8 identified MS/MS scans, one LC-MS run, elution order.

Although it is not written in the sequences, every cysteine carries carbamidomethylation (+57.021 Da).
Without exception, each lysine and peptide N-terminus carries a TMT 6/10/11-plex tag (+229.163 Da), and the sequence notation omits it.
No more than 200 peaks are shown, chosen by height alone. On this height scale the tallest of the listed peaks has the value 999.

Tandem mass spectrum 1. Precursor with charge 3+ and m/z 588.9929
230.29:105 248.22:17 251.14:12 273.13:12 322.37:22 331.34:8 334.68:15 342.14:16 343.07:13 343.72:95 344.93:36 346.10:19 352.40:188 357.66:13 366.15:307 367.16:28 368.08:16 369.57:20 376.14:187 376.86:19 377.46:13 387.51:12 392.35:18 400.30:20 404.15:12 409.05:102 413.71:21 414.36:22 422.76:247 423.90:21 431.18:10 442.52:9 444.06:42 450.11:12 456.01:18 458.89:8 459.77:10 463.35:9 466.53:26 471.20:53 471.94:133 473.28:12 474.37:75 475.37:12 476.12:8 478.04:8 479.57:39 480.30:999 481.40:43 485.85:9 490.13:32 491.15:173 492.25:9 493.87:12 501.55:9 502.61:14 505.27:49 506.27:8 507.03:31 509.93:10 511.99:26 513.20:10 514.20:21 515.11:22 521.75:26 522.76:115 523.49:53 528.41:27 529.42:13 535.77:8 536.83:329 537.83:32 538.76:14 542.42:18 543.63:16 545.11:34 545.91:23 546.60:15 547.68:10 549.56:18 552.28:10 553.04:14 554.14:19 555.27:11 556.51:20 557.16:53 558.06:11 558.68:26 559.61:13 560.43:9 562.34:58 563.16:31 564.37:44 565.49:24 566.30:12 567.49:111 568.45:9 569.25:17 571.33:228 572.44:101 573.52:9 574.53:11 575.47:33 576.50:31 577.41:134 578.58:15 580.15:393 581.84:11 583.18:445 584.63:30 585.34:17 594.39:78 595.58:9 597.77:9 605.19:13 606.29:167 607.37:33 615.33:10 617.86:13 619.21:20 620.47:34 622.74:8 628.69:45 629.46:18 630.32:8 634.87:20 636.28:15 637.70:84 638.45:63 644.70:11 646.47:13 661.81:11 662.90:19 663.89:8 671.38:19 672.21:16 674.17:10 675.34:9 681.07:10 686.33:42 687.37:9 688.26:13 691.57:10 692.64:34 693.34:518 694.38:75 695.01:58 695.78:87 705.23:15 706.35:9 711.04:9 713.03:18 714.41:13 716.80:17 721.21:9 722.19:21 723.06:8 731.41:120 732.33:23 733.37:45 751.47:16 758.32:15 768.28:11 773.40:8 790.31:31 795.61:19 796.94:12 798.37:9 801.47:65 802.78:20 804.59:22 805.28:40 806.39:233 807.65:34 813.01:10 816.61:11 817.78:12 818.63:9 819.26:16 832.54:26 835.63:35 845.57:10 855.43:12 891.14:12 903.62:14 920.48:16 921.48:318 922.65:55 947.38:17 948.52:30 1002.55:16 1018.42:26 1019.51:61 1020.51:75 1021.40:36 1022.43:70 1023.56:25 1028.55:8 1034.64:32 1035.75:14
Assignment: HLNHLDISDDK - secure, 99%
Precursor mass error: -0.2 ppm | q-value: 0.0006 | Order not fixed by the main ion series: H1-N3
Ion assignments:
b4^2	366.15
y1	376.14
b5^2	422.76
b2 or b6^2	480.30
y2	491.15
y2 M+1	492.25
b7^2	536.83
b8-18^2	571.33
y8-18^2 or b3-17	577.41
b8^2	580.15
parent-18^3	583.18
b3	594.39
b3 M+1	595.58
y3	606.29
y3 M+1	607.37
b9^2	637.70
y4	693.34
y4 M+1	694.38
b10^2	695.78
b4	731.41
b4 M+1	732.33
y5	806.39
y6	921.48
y6 M+1	922.65

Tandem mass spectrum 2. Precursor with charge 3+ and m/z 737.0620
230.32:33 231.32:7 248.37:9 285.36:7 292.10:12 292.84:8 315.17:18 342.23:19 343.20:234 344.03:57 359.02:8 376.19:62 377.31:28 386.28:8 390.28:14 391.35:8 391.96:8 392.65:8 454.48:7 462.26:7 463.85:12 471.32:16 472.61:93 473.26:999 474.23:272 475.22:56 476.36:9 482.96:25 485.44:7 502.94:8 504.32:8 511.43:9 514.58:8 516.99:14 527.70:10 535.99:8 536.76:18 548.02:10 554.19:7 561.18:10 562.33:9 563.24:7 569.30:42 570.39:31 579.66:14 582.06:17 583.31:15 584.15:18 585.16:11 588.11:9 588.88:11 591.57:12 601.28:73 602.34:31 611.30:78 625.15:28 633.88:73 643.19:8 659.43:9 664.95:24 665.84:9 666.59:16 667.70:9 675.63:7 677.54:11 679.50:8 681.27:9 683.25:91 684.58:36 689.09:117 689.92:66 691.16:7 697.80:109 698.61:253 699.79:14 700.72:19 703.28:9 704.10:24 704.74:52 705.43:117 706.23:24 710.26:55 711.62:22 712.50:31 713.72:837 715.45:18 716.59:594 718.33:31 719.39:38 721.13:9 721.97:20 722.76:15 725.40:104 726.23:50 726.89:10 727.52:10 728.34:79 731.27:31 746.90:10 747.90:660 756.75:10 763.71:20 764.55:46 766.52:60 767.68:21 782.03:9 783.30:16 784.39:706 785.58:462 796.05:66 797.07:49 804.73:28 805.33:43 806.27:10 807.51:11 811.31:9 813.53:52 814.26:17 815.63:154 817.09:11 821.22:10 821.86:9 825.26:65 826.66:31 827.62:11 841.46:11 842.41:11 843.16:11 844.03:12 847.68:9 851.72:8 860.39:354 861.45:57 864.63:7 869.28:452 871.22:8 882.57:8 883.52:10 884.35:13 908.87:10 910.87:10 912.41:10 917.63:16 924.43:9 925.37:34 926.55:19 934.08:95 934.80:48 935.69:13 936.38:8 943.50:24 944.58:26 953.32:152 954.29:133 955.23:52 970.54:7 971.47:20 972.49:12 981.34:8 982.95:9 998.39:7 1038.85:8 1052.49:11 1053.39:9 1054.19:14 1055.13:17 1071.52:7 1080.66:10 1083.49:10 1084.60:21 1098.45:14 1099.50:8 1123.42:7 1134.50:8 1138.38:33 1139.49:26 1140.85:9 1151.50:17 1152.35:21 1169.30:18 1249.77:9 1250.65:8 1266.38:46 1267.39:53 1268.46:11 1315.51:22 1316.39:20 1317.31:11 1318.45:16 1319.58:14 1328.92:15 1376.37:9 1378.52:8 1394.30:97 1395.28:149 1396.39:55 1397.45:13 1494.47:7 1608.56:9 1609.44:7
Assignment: LPENTPPCQQVDQPK - secure, 99%
Precursor mass error: +1.2 ppm | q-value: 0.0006 | Organism: Mus musculus | Order not fixed by the main ion series: P2-E3, P7-C8
Ion assignments:
b1	343.20
y1	376.19
y6^2	472.61
y2	473.26
y2 M+1	474.23
b3	569.30
y3	601.28
y3 M+1	602.34
b9^2	633.88
y9^2	664.95
b4	683.25
b10-18^2	689.09
b10^2	697.80
y10^2	713.72
y4	716.59
b5	784.39
b5 M+1	785.58
y5	815.63
b13^2	869.28
y14^2	934.08
y6	943.50
b8	1138.38
b8 M+1	1139.49

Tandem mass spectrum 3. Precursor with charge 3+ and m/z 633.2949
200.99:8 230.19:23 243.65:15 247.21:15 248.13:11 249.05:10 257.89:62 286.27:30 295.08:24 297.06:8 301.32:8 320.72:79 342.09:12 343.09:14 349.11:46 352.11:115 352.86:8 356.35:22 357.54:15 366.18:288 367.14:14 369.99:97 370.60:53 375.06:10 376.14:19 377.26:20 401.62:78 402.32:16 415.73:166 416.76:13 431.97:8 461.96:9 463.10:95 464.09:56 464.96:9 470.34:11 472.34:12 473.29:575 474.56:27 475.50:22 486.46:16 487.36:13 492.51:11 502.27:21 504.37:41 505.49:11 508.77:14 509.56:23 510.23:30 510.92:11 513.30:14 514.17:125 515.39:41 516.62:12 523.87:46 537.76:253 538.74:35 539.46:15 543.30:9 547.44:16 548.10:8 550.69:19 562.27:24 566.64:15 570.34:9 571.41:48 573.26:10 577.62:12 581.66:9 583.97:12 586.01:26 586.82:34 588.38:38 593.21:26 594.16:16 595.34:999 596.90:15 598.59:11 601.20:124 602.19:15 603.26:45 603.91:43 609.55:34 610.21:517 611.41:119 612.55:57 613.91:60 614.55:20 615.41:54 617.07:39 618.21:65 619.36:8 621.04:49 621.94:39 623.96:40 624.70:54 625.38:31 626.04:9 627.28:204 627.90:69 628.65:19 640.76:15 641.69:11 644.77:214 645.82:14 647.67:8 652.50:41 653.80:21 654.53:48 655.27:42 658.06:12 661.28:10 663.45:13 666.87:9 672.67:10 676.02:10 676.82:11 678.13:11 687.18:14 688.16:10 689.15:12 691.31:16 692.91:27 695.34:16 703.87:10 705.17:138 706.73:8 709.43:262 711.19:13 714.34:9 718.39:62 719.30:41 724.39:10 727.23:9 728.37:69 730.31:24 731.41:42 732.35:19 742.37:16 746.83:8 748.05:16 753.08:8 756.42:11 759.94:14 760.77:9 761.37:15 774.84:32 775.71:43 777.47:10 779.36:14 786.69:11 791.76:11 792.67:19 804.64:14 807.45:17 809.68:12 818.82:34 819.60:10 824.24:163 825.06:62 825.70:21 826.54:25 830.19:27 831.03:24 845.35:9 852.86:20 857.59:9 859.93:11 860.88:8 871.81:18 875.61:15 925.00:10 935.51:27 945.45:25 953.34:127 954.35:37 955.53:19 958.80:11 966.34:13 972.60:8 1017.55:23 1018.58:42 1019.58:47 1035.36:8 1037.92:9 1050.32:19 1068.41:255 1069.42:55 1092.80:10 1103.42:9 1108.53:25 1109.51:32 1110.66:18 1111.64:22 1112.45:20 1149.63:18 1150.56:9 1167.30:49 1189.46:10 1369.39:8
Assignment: FHGCVDEDVFNSSR - secure, 99%
Precursor mass error: +0.1 ppm | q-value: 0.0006 | Organism: Mus musculus | Order not fixed by the main ion series: F1-H2, G3-C4, N11-S12, S13-R14
Ion assignments:
b4^2	366.18
b5^2	415.73
y4	463.10
b6^2	473.29
b2	514.17
b7^2	537.76
y5-17	593.21
b8^2	595.34
y5	610.21
parent-18^3	627.28
b9^2	644.77
b10-18^2 or y6	709.43
b10^2	718.39
b4	731.41
b4 M+1	732.35
b12^2	818.82
y7	824.24
y7 M+1	825.06
b6	945.45
y8	953.34
y8 M+1	954.35
y9	1068.41
y9 M+1	1069.42

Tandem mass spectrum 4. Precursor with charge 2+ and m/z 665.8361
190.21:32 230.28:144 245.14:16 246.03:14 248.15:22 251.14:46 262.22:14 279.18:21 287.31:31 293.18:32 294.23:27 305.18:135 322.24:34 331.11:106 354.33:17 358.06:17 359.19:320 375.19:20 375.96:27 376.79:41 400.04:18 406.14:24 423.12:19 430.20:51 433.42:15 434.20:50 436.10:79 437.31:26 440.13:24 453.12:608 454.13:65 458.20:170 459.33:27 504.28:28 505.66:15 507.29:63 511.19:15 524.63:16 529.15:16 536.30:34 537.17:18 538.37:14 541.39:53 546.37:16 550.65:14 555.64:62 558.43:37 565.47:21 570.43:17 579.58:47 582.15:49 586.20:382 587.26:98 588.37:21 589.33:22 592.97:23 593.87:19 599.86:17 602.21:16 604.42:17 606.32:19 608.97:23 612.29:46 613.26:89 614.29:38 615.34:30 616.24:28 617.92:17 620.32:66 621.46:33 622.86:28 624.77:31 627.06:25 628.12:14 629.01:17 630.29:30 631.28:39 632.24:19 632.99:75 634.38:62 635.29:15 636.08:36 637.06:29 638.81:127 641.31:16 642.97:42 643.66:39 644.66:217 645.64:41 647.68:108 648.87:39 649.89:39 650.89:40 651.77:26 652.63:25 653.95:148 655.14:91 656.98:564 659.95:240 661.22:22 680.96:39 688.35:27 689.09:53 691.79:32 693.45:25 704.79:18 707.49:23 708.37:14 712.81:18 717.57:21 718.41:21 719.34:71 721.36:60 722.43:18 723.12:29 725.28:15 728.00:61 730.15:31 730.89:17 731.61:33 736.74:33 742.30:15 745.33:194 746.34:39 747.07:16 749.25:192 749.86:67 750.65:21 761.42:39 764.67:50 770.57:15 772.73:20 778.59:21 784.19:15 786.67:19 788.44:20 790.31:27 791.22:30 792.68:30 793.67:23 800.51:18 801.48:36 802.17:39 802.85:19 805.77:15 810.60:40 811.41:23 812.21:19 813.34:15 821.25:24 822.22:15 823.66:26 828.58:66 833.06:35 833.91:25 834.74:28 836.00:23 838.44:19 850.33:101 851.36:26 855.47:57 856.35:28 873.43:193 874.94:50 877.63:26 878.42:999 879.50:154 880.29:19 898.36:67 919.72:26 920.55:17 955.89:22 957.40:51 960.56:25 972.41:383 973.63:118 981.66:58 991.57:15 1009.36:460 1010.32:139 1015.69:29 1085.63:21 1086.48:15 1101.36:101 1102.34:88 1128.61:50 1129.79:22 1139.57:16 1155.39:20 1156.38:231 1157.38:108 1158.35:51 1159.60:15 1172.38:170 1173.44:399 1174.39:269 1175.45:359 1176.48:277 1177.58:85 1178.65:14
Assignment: EVQYEMFR - secure, 99%
Precursor mass error: -1.0 ppm | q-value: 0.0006 | Order not fixed by the main ion series: none
Ion assignments:
y2-17	305.18
y2	322.24
a1	331.11
b1	359.19
a2	430.20
b2-18	440.13
y3	453.12
y3 M+1	454.13
b2	458.20
b2 M+1	459.33
y4	582.15
b3	586.20
b3 M+1	587.26
parent-18^2	656.98
y5	745.33
y5 M+1	746.34
b4	749.25
a5	850.33
y6	873.43
b5	878.42
b5 M+1	879.50
y7	972.41
b6	1009.36
b6 M+1	1010.32
b7	1156.38
b7 M+1	1157.38

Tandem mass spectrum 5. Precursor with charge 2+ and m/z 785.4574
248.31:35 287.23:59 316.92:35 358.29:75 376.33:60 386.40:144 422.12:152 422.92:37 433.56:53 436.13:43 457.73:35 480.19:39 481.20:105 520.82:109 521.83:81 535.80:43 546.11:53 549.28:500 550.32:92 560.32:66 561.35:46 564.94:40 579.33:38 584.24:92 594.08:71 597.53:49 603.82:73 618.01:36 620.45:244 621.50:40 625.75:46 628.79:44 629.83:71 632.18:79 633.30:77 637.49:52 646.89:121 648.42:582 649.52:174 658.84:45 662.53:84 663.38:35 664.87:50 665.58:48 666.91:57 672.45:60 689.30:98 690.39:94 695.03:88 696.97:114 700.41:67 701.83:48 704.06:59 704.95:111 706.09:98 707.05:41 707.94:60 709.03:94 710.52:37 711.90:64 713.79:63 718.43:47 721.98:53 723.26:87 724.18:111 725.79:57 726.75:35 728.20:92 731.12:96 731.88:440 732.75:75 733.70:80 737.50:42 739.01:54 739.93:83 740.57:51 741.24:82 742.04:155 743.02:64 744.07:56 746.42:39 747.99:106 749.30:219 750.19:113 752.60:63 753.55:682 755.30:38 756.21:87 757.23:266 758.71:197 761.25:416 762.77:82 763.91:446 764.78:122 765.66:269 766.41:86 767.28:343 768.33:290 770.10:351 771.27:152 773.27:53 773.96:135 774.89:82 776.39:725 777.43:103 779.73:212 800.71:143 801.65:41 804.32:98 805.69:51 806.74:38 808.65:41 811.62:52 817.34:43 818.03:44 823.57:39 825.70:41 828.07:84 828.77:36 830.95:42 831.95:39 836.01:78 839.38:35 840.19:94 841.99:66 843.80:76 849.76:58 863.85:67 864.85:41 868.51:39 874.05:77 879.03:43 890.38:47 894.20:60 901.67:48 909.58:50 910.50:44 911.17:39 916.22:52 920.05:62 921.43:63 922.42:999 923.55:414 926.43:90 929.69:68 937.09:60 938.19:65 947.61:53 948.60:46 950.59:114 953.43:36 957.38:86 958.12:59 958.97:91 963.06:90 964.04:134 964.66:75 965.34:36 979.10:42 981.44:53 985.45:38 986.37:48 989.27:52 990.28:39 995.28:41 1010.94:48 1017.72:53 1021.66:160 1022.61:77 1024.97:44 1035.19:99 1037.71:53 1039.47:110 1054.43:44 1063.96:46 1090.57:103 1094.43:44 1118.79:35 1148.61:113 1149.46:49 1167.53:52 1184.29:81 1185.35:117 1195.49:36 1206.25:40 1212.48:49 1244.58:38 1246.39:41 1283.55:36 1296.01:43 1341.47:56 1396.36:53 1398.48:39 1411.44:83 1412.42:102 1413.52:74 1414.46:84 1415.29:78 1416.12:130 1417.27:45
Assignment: GVYVPYTQGK - probable, 85%
Precursor mass error: +2.2 ppm | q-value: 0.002 | Order not fixed by the main ion series: P5-Y6, T7-G9
Ion assignments:
b1	287.23
y1	376.33
b2	386.40
b3	549.28
b3 M+1	550.32
a4	620.45
b4	648.42
b4 M+1	649.52
y4	662.53
y4 M+1	663.38
parent-18^2	776.39
y6	922.42
y6 M+1	923.55
y7	1021.66
y7 M+1	1022.61

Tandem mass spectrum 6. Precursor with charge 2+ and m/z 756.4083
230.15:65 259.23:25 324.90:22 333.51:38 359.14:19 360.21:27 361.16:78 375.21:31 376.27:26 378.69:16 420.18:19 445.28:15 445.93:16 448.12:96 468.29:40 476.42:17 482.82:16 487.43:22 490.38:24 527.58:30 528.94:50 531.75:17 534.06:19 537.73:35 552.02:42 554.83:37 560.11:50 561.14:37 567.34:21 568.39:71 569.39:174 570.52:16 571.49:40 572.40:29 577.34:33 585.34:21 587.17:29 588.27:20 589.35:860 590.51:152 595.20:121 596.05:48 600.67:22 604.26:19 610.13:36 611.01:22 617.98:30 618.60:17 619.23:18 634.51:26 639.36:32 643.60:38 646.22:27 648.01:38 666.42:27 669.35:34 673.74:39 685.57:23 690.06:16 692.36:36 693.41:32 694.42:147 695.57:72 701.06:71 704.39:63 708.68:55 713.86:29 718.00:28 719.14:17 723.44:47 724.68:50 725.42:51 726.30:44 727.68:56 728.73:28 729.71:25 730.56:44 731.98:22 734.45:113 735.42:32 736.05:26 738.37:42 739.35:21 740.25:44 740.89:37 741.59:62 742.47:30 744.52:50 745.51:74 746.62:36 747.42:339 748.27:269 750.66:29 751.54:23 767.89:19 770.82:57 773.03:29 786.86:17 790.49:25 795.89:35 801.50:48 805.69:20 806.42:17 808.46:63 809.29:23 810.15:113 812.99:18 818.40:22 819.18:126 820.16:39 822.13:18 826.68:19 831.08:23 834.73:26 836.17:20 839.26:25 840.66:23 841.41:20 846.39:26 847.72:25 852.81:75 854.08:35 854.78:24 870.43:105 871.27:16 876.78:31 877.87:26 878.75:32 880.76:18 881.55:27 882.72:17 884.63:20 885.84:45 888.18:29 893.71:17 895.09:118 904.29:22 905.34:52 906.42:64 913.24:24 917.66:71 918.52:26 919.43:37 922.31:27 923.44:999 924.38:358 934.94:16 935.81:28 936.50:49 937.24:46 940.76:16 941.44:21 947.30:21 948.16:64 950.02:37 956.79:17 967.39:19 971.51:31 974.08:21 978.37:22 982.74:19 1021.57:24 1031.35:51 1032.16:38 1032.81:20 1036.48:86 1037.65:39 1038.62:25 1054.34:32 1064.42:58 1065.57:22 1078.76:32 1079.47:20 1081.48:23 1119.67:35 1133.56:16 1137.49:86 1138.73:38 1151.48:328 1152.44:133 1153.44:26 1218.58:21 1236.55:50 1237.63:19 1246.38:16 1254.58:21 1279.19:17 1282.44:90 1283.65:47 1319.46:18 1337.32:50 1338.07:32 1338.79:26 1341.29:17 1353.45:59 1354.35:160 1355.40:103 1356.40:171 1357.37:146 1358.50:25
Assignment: MSFVNDLTVTR - secure, 99%
Precursor mass error: +0.3 ppm | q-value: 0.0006 | Organism: Mus musculus | Order not fixed by the main ion series: T10-R11
Ion assignments:
b1	361.16
y3	375.21
b2	448.12
b3-18	577.34
y5	589.35
y5 M+1	590.51
b3	595.20
b3 M+1	596.05
b4	694.42
b4 M+1	695.57
y6	704.39
parent-18^2	747.42
b5	808.46
b5 M+1	809.29
y7	818.40
b6-18	905.34
b6	923.44
b6 M+1	924.38
b7	1036.48
b7 M+1	1037.65
b8	1137.49
y10	1151.48
y10 M+1	1152.44
b9-18	1218.58
b9	1236.55
b9 M+1	1237.63

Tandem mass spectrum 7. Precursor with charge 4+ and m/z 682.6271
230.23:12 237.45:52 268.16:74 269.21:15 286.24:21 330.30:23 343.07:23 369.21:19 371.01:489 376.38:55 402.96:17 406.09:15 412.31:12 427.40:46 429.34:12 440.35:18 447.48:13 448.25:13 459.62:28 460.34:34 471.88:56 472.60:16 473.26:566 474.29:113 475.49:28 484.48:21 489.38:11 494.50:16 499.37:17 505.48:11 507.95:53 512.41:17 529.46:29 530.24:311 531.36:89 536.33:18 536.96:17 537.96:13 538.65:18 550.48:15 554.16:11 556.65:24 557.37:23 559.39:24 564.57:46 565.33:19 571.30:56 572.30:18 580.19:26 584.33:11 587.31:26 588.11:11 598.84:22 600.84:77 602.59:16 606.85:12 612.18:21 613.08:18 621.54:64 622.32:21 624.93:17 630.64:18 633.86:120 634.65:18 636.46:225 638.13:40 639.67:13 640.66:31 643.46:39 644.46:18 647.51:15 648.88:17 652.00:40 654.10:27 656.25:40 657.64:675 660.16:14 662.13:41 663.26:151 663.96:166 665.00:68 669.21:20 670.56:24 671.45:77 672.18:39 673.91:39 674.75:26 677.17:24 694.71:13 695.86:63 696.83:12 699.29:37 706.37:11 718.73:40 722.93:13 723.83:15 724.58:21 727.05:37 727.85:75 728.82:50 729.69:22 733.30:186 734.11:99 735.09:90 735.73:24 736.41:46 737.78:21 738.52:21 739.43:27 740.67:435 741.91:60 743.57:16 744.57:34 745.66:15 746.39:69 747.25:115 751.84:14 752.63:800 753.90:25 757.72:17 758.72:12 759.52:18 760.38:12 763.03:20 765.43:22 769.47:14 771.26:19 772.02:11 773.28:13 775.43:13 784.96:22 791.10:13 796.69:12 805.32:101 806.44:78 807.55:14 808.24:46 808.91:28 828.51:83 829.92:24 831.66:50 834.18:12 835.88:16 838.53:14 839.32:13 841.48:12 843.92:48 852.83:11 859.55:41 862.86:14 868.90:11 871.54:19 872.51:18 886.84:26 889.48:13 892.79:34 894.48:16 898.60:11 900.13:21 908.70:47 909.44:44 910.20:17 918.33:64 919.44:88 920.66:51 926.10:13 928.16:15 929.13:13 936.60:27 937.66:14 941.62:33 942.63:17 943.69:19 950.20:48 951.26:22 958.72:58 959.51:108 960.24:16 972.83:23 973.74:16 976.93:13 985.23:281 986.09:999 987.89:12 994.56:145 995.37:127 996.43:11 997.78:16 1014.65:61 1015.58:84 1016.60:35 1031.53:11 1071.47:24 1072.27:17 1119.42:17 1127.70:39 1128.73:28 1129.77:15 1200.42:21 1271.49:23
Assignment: NVTLTLAEEASQEAETAPLGPK - secure, 99%
Precursor mass error: +1.8 ppm | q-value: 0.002 | Organism: Mus musculus | Order not fixed by the main ion series: N1-L4, T5-A10, S11-A17
Ion assignments:
y5^2	371.01
y1	376.38
y2	473.26
y2 M+1	474.29
y3	530.24
y3 M+1	531.36
b10^2	636.46
y4	643.46
y4 M+1	644.46
b4	657.64
y5	740.67
b17^2	994.56

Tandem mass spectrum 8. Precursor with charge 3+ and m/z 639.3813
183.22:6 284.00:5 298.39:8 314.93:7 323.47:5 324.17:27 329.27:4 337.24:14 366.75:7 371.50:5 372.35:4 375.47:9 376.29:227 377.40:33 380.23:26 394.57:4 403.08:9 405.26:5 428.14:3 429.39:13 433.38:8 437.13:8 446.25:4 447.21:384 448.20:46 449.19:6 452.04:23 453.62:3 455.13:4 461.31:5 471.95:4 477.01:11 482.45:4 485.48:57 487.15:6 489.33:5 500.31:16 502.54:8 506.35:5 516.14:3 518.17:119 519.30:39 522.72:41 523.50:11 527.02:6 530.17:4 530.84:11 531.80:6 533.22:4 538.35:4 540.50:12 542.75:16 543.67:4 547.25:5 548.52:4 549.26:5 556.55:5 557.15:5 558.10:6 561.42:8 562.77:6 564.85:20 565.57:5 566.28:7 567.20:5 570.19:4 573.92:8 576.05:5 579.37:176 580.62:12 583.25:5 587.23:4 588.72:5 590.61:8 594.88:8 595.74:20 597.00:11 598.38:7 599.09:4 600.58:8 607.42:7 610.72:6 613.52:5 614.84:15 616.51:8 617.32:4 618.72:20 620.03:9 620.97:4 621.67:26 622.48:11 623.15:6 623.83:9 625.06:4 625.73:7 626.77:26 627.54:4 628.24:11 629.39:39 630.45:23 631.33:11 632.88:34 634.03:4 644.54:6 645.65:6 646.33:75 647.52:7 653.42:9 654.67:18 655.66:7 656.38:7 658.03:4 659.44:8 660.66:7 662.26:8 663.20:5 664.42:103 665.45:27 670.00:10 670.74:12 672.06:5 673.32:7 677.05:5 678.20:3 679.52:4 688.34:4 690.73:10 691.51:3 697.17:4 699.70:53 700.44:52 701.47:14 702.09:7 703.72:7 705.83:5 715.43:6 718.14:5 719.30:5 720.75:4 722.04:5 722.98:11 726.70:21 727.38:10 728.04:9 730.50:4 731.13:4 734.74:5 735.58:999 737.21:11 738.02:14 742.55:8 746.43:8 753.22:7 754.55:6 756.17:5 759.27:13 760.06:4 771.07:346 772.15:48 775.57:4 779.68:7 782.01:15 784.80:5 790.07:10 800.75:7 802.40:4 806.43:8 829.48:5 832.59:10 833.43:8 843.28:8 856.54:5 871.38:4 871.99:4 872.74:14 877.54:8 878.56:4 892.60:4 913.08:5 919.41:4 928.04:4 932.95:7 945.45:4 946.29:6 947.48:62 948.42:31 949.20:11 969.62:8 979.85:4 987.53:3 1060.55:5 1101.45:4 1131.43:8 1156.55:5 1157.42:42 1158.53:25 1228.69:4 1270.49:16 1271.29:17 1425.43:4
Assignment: SFSLPADPILQAAK - secure, 99%
Precursor mass error: +1.9 ppm | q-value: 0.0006 | Order not fixed by the main ion series: S1-L4, P5-D7, L10-Q11
Ion assignments:
y1	376.29
y1 M+1	377.40
y5^2	380.23
y2	447.21
y2 M+1	448.20
y7^2	485.48
y3	518.17
y3 M+1	519.30
b8^2	522.72
b9^2	579.37
y4-17	629.39
b4	664.42
b4 M+1	665.45
b11^2	699.70
b12^2	735.58
b13^2	771.07
b7	947.48
b7 M+1	948.42
b9	1157.42
b9 M+1	1158.53

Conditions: Species in the dataset: Homo sapiens and Mus musculus. The study asks how loss or mutation of the proteasome shuttle UBQLN2, linked to familial ALS/FTD, changes the proteome of mouse neural tissue. This dataset is one TMT10-plex of hippocampus from Ubqln2 knockout and wild-type littermate male mice. It was split into 12 high-pH reversed-phase fractions, each analysed by SPS-MS3. Recorded for this sample: material: hippocampus; tmt channels: Ubqln2 knockout and wild type littermates mixed; method: TMT10-plex SPS-MS3, Orbitrap Fusion; fraction: 2. The protease used was trypsin. How were the ions fragmented? By CID. Fragment m/z values are accurate only to about 0.5.